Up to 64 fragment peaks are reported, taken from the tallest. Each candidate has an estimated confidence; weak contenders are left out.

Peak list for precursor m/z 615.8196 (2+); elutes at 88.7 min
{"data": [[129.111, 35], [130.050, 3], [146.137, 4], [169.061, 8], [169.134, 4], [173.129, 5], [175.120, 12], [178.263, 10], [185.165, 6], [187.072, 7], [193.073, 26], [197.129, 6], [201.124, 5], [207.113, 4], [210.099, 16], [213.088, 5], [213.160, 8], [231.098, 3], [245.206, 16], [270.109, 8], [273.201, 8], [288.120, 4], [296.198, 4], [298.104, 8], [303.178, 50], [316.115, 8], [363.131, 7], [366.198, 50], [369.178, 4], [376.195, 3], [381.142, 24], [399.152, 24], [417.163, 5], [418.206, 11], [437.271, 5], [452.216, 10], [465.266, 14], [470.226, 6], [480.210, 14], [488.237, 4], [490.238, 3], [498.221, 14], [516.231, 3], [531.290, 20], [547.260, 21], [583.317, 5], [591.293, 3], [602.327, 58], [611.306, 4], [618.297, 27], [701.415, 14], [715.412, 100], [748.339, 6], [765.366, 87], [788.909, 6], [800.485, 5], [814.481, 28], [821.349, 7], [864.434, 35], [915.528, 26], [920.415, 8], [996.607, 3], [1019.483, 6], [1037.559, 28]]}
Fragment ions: 715.412 (y_6) | 602.327 (y_5) | 303.178 (y_2) | 814.481 (y_7) | 915.528 (y_8) | 399.152 (b_4-H2O) | 531.290 (y_4) | 498.221 (b_5-H2O) | 175.120 (y_1) | 418.206 (y_3) | 298.104 (b_3-H2O) | 316.115 (b_3) | 169.061 (b_2-H2O) | 187.072 (b_2) | 417.163 (b_4) | 213.088 (int. ET-H2O) | 201.124 (int. TV) | 173.129 (int. TV-CO) | 288.120 (a_3) | 611.306 (b_6-H2O) | 488.237 (a_5) | 231.098 (int. ET) | 516.231 (b_5)
Peptide call: EGETVLALDQR
P(correct): 0.99
Chemical formula: C51H87N15O20
Precursor mass error: -0.4 ppm
Intensity explained: 43%
Source protein: Phenylalanine--tRNA ligase beta subunit (pheT, Q2KDJ9)
Species: Rhizobium etli
Observed mass: 1229.625 Da
Likely co-fragmented peptide: VLVVDDSPTMR (2+, m/z 616.32): 213.160 (b_2) | 591.293 (y_5) | 821.349 (y_7) | 920.415 (y_8) | 1019.483 (y_9)

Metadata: The sample analysed here came from Rhizobium etli CFN 42. The sample: strain: CFN42; material: free-living cells; setting: free-living culture; time: 6 h growth; medium: minimal medium with ammonium chloride and succinate. The enzyme used for digestion was trypsin. Instrument used: LTQ. Fragmentation used: HCD.